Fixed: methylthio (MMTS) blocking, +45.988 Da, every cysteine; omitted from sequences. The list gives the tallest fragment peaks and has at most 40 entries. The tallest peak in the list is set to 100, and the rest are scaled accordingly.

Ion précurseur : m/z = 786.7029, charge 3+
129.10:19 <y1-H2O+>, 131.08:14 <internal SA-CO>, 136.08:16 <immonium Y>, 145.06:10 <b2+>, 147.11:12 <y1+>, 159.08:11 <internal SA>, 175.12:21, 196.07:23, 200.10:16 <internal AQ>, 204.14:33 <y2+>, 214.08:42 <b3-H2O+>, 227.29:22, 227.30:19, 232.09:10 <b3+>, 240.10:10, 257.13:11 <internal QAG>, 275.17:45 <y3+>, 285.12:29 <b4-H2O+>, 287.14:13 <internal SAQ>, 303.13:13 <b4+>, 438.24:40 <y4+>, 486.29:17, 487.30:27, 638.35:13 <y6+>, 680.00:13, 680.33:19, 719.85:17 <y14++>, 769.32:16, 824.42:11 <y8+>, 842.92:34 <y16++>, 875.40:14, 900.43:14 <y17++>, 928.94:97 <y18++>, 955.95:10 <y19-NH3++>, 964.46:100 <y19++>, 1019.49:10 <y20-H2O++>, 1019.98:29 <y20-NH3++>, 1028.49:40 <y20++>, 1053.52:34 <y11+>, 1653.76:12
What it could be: {"GSSAQAGDFVNRN(+0.98)GTAGESIYAGK": 0.90, "GSSAQAGDFVN(+0.98)RNGTAGESIYAGK": 0.10}
Positional isomers that this scan does not fully resolve.
Modified residues: deamidation on N13; Formula: C98H152N30O38; Monoisotopic mass: 2357.0884 Da; Measured neutral mass: 2357.087 Da

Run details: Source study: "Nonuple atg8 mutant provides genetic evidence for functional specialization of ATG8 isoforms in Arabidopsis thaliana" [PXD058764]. The sample comes from Arabidopsis thaliana. Sample conditions: strain: Col-0; material: seedlings, 7-day-old; extract: streptavidin pull-down of biotinylated proteins, on-bead trypsin digest. Digestion of the proteins employed trypsin. Mass spectrometer: Orbitrap Exploris 480. Fragmentation method: HCD.